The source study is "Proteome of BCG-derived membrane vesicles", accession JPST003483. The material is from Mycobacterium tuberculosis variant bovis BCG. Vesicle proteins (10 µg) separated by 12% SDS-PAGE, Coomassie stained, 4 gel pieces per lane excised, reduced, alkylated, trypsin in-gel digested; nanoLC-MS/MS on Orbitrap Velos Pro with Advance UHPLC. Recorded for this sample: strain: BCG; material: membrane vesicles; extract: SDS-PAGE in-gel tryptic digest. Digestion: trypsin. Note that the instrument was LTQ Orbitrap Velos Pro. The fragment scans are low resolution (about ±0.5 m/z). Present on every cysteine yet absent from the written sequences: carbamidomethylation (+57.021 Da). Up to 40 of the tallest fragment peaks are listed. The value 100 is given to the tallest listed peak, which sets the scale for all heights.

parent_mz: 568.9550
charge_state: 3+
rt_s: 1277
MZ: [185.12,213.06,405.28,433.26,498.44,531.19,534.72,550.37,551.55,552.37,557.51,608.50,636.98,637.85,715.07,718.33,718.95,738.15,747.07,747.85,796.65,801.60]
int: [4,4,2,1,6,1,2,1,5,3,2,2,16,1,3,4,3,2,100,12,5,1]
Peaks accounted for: a2 185.12, b2 213.06, a4 405.28, b4 433.26, y13 3+ 498.44, y11 2+ 636.98, y12 2+ 718.33, y13 2+ 747.07, y14 2+ 796.65
Plausible peptides:
1. LVGYGISNM[+15.9949]QHGEKR | 99%
Mods: oxidation on M9
Elemental formula: C72H117N23O23S
Monoisotopic mass: 1703.8413 Da
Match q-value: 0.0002
Observed mass: 1703.843 Da
Order not shown by the fragments: G5-R15